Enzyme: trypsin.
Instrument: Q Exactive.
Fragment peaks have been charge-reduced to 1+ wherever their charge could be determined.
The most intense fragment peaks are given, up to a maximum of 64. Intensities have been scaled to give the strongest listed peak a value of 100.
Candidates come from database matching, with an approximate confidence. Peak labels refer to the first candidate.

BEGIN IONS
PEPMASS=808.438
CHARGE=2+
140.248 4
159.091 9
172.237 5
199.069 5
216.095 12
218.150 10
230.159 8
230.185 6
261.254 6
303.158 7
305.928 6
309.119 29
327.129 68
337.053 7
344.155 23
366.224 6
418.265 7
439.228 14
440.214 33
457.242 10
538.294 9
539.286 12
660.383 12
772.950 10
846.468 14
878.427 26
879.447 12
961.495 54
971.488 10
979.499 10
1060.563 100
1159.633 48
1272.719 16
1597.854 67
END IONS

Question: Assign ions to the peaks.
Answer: y(2) = 218.150, y(4) = 418.265, y(7) = 846.468, y(8) = 961.495, y(9) = 1060.563, y(10) = 1159.633, y(11) = 1272.719, b(2) = 216.095, b(3) = 344.155, b(4) = 457.242, b(2)-17 = 199.069, b(3)-17 = 327.129, b(4)-18 = 439.228, b(4)-17 = 440.214, b(5)-18 = 538.294, b(5)-17 = 539.286, imm. W = 159.091

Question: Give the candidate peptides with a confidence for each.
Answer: QSQLVVDWLESIAK, 99%

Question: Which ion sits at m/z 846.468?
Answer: It is y(7) at m/z 846.468: the last 7 residues (WLESIAK), charge 1+.

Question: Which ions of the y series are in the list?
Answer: y2, y4, y7, y8, y9, y10 and y11.

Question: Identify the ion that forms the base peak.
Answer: The ion y(9) gives the peak at m/z 1060.563; it corresponds to the last 9 residues (VDWLESIAK), charge 1+.

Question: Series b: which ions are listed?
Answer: b2, b3 and b4.